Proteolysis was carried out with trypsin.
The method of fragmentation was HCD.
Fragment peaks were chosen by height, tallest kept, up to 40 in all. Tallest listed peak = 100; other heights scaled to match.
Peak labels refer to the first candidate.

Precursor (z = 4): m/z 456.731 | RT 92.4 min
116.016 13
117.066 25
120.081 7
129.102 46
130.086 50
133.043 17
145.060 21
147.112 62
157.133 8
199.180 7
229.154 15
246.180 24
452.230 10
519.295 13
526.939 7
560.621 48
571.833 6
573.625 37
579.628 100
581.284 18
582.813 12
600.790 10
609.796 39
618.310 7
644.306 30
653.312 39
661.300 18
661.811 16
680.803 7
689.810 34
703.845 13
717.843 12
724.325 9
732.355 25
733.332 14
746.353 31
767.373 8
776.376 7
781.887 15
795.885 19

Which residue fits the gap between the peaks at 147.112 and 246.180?
That is a gap of 99.068, so it matches valine (V) (residue mass 99.068).

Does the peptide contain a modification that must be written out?
Yes: carbamidomethylation on C13.

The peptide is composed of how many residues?
The peptide is 16 residues long.

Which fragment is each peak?
y1 +K = 147.112, y2 +V = 246.180, y4 +C[+57.0215]L = 519.295, y10 2+ = 582.813, y13 3+ +ERE = 526.939, y14 3+ +T = 560.621, y15 3+ +G = 579.628, b2 +SG = 145.060, b12 2+ = 653.312, b13 2+ +C[+57.0215] = 733.332, y1-H2O = 129.102, y1-NH3 = 130.086, y2-NH3 = 229.154, b12-H2O 2+ = 644.306, b13-H2O 2+ = 724.325, a2 = 117.066, precursor-H2O 4+ = 452.230, imm. F = 120.081, imm. C(cam) = 133.043

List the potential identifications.
SGTEREFRGLGDC[+57.0215]LVK (0.99)

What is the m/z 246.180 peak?
The peak at m/z 246.180 is assigned to y2, which represents the last 2 residues (VK), charge 1+.

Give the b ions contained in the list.
b2, b12 and b13.